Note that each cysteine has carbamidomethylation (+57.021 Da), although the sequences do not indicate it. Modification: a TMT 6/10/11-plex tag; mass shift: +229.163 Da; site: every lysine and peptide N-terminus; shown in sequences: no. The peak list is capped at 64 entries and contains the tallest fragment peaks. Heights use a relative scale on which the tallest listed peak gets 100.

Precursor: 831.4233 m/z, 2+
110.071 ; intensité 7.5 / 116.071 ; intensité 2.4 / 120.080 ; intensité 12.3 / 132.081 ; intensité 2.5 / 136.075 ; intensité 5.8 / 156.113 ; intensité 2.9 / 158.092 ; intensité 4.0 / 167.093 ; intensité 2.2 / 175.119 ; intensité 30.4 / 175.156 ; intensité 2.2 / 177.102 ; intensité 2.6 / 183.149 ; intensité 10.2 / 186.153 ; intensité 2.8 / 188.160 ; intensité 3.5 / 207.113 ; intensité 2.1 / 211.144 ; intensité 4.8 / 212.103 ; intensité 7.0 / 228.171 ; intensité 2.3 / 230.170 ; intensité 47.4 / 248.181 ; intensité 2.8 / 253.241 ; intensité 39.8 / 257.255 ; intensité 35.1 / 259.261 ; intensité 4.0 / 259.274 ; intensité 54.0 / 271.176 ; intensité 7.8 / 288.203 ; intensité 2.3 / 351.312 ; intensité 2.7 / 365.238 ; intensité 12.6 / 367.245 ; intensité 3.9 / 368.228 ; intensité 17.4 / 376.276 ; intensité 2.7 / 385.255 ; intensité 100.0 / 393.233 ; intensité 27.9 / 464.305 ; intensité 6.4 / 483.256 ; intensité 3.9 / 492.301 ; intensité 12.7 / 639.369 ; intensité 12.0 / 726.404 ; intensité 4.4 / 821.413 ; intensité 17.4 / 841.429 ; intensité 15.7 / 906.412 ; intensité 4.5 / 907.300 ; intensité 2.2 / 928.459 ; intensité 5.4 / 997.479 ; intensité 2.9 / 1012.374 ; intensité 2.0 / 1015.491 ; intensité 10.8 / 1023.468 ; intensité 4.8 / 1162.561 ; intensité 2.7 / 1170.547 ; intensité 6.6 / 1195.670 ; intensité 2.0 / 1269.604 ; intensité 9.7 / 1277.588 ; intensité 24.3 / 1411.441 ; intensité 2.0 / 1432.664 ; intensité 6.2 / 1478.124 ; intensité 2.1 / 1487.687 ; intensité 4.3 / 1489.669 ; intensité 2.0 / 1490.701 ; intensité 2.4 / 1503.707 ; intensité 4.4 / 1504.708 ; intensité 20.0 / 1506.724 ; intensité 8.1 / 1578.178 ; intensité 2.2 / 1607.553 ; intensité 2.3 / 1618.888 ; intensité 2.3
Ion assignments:
y1	175.119
y2	288.203
y3	385.255
y7	821.413
y9	1023.468
y10	1170.547
y11	1269.604
b1	393.233
b2	492.301
b3	639.369
b4	726.404
b5	841.429
b6	928.459
b7	1015.491
b8	1162.561
b9	1277.588
y1-NH3	158.092
y2-NH3	271.176
y3-H2O	367.245
y3-NH3	368.228
y4-NH3	483.256
b7-H2O	997.479
a1	365.238
a2	464.305
PL-CO internal	183.149
PL internal	211.144
imm. F	120.080
imm. Y	136.075
cleaved tag	230.170
Candidate peptides: {"YVFSDSSFDPLR": "99%"}
Chemical formula: C74[13C]4H113N16[15N]O23
Monoisotopic mass: 1660.8300 Da
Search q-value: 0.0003
Observed mass: 1660.832 Da
Order not fixed by the main ion series: none

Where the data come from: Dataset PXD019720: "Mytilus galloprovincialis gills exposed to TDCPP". This sample is of Mytilus galloprovincialis origin. Experimental condition: run type: fraction series; material: gills; mixed conditions: control, solvent control (acetone) and TDCPP 10 µg/L at 7 and 28 days; extract: high pH reversed-phase peptide fraction; fraction: fraction 5. Protease used: trypsin. Measurements were performed with LTQ Orbitrap Elite as the instrument.